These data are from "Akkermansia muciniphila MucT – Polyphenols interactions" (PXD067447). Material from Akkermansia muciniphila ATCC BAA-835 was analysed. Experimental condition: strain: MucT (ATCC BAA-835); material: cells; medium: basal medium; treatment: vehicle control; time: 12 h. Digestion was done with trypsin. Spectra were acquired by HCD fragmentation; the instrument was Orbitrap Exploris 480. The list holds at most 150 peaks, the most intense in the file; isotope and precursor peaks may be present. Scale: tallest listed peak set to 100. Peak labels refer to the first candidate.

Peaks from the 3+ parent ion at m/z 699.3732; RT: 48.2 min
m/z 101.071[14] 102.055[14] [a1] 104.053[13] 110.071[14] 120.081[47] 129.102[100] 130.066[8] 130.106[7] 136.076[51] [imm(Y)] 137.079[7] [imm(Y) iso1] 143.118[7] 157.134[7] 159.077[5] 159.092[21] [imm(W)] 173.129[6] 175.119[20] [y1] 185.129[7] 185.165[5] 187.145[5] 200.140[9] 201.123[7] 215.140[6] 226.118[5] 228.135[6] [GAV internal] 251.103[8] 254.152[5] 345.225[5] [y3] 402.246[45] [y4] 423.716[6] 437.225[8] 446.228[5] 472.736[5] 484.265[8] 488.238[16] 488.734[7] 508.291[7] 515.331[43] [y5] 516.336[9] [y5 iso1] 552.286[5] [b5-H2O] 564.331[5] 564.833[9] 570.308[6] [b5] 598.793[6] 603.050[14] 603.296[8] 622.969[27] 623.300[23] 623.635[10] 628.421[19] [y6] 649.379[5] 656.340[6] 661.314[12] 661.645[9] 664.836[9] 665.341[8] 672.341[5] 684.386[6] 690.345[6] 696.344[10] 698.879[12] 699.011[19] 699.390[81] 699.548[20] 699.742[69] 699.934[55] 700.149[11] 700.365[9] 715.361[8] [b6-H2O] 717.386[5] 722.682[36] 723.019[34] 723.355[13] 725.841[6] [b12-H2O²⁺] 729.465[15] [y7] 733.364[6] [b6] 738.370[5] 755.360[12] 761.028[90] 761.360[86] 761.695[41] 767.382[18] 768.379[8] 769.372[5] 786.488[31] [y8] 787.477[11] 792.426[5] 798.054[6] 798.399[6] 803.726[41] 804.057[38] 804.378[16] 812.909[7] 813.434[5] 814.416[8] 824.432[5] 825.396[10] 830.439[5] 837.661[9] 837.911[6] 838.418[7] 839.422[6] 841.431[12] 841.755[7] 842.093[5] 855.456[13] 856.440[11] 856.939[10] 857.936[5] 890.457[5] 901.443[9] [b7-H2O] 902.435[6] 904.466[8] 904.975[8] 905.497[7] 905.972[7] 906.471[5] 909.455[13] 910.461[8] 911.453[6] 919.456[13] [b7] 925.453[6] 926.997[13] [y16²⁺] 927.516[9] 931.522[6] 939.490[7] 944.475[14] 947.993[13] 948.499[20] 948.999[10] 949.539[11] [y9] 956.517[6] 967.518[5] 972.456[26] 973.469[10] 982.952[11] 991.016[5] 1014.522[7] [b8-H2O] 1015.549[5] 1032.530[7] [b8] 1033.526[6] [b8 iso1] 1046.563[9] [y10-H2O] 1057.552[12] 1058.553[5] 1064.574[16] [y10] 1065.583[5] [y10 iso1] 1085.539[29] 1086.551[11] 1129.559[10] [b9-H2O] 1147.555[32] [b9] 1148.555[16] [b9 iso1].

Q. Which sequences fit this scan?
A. ENGLRYWLDYGTLLGAVR (99%)

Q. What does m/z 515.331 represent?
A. The signal at m/z 515.331 is annotated y5: the last 5 residues (LGAVR), charge 1+.

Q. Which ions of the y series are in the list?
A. y1, y3, y4, y5, y6, y7, y8, y9, y10 and y16.